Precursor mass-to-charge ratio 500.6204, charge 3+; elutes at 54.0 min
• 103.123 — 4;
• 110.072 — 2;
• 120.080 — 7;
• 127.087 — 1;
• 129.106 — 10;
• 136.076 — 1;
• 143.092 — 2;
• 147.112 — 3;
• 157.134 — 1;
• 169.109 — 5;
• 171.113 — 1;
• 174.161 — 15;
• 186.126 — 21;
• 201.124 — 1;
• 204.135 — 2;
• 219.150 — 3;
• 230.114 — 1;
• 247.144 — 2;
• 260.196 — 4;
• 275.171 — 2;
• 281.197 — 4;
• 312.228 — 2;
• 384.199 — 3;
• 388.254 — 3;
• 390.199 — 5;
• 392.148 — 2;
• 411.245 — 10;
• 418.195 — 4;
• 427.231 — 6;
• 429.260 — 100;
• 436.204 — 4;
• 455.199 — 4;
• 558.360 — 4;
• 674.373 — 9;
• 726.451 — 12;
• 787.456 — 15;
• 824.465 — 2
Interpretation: VIVFEDAPAGILAGK, 90%
Modified residues: none
Chemical formula: C70H114N16O20
Calculated mass: 1498.8395 Da
Intensity explained: 13%
Backbone bonds with an ion: 7 of 14
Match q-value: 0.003
Labelled peaks: 120.08 F immonium | 147.11 y1+ | 204.14 y2+ | 275.17 y3+ | 312.23 b3+ | 388.25 y4+ | 558.36 y6+ | 726.45 y8+

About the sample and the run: Digestion was done with trypsin.